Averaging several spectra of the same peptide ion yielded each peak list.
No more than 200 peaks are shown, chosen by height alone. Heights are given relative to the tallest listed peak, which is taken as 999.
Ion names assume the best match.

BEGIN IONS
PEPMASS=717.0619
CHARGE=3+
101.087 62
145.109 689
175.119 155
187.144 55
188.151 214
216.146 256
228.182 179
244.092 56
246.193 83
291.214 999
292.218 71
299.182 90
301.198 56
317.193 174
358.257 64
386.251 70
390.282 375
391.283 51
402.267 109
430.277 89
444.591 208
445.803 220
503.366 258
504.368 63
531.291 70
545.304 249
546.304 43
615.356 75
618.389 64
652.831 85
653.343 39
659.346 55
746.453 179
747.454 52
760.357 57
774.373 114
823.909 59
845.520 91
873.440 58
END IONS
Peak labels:
145.109  tag ion
188.151  a1
216.146  b1
244.092  internal GAD
291.214  y1
292.218  y1 isotope
299.182  b2-H2O
317.193  b2
390.282  y2
391.283  y2 isotope
430.277  b3
503.366  y3
504.368  y3 isotope
531.291  internal EEK(itraq4)
545.304  b4
546.304  b4 isotope
618.389  y4
652.831  b9++
653.343  b9++ isotope
659.346  b5
746.453  y6
747.454  y6 isotope
774.373  b6
823.909  b13++
845.520  y7
Shortlist:
* (itraq4)-ATLDNDEEK(itraq4)VGADIVK(itraq4) (confidence 99%)
Elemental formula: C84[13C]9H157N22[15N]3O32 | Theoretical neutral mass: 2148.1639 Da | Intensity explained: 76% | Species: Arabidopsis thaliana | Order not fixed by the main ion series: E7-K9, G11-A12

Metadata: The sample was sourced from Arabidopsis thaliana. Precursor fragmentation: HCD.